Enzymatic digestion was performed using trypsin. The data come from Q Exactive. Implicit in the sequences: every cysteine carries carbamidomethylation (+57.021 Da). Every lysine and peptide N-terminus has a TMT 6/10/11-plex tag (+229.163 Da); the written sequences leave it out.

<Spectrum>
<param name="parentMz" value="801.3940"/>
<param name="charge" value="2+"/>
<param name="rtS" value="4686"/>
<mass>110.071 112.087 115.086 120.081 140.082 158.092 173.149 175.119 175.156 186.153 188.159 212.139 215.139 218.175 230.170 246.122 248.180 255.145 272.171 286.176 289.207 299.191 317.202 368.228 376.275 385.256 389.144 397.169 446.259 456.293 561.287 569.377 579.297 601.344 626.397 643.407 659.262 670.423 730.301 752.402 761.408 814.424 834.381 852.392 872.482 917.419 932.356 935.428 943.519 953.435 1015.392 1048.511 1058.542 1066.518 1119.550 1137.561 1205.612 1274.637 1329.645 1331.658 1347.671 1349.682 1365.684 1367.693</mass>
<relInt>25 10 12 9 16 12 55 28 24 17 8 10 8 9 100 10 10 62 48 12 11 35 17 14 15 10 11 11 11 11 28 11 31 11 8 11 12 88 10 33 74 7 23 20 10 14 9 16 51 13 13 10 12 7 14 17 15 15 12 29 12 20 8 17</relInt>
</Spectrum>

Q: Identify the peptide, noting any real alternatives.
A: S[Phospho]FDASDTLALPR
Posterior probability: 99%

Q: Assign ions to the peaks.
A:
230.17 tag ion
670.42 y6
255.15 y2-17
943.52 y9
272.17 y2
752.40 precursor-98(2+)
561.29 b3-98
175.12 y1
834.38 b6-98
935.43 b7-98
1205.61 y11
368.23 y3-17
1119.55 b9-98
1015.39 b7-18
158.09 y1-17
1058.54 y10
659.26 b3
286.18 internal TLA
569.38 y5
397.17 b1
456.29 y4
446.26 b2-98
112.09 imm. R-17
385.26 y3
872.48 y8
730.30 b4
1048.51 b8-98
932.36 b6
120.08 imm. F
215.14 internal TL

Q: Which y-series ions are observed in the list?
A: y1, y2, y3, y4, y5, y6, y8, y9, y10 and y11.

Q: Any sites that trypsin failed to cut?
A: Missed sites: 0.

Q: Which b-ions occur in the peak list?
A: b1, b3, b4 and b6.